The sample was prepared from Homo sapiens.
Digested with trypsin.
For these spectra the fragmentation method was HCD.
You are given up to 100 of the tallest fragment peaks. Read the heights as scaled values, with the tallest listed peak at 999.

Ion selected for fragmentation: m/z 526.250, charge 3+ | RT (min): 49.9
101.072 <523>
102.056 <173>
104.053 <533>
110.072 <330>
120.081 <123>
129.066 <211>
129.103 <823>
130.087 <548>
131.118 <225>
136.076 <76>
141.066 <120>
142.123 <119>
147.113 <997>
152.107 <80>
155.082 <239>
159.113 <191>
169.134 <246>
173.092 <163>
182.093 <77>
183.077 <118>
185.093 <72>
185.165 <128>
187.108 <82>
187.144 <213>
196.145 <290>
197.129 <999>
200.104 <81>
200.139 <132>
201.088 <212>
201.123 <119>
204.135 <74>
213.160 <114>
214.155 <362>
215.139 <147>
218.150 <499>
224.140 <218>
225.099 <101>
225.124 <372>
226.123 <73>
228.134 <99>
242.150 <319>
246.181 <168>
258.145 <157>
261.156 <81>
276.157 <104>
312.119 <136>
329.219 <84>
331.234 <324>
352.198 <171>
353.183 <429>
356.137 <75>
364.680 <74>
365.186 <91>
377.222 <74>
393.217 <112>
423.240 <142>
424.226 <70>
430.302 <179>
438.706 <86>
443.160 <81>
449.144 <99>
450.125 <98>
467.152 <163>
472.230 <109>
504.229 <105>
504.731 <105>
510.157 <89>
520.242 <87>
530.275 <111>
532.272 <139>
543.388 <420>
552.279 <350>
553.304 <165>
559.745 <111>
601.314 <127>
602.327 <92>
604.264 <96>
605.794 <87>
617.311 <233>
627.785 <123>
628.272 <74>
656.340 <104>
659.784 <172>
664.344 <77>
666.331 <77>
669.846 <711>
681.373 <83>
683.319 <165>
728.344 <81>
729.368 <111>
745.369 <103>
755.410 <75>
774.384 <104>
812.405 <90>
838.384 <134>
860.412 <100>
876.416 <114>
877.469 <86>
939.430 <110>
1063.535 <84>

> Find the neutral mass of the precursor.
It comes to 1575.728 Da, via (m/z − 1.00728) × 3.

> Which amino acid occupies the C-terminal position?
Lysine, written K.

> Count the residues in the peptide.
Residues: 13.

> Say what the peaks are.
147.113: y1; 246.181: y2; 393.217: y3; 530.275: y4; 617.311: y5; 745.369: y6; 876.416: y7; 438.706: y7²⁺; 504.229: y8²⁺; 604.264: y10²⁺; 242.150: b2; 129.103: y1-H2O; 130.087: y1-NH3; 329.219: y3-CH4SO; 681.373: y6-CH4SO; 728.344: y6-NH3; 364.680: y6-NH3²⁺; 812.405: y7-CH4SO; 472.230: y8-CH4SO²⁺; 559.745: y9-H2O²⁺; 659.784: y11-NH3²⁺; 224.140: b2-H2O; 225.124: b2-NH3; 352.198: b3-H2O; 353.183: b3-NH3; 423.240: b4-H2O; 424.226: b4-NH3; 552.279: b5-H2O; 683.319: b6-H2O; 101.072: a1; 214.155: a2; 520.242: prec-H2O³⁺; 102.056: E immonium; 104.053: M immonium; 110.072: H immonium; 504.731: y8²⁺ iso1

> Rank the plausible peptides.
QLQAEMMQSHM(ox)VK
Probability correct: 95%

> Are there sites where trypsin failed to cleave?
Missed cleavages: none.

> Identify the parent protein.
von Willebrand factor A domain-containing protein 8 (VWA8, A3KMH1), residues 429 to 441.